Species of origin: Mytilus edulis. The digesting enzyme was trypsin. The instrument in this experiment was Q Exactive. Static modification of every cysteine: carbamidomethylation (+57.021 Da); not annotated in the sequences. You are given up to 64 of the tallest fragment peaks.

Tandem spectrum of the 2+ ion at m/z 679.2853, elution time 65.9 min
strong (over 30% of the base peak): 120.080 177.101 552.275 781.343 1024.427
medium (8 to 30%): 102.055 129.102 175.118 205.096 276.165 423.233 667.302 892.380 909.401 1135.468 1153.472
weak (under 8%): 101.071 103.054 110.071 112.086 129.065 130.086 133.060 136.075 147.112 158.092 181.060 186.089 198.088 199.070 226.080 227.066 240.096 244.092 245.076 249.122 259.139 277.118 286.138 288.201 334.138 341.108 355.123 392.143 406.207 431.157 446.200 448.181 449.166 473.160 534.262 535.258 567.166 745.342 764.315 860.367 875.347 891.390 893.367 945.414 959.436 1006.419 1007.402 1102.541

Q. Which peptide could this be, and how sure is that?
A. GFEDQNDEFTR
Estimated confidence: 0.99

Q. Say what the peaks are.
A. y1 175.118 | y2 276.165 | y3 423.233 | y4 552.275 | y5 667.302 | y6 781.343 | y7 909.401 | y8 1024.427 | y9 1153.472 | b2 205.096 | b3 334.138 | b4 449.166 | y1-NH3 158.092 | y2-NH3 259.139 | y3-NH3 406.207 | y4-H2O 534.262 | y6-NH3 764.315 | y7-H2O 891.390 | y7-NH3 892.380 | y7-H2O++ 446.200 | y8-H2O 1006.419 | y8-NH3 1007.402 | y9-H2O 1135.468 | b4-H2O 431.157 | a2 177.101 | internal-ED-H2O 227.066 | internal-DQ 244.092 | internal-ED 245.076 | internal-FT 249.122 | internal-FE 277.118 | internal-FED 392.143 | internal-DQND 473.160 | immonium Q 101.071 | immonium E 102.055 | immonium R-NH3 112.086 | immonium F 120.080

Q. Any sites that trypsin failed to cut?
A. No site was missed.

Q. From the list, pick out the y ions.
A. y1, y2, y3, y4, y5, y6, y7, y8 and y9.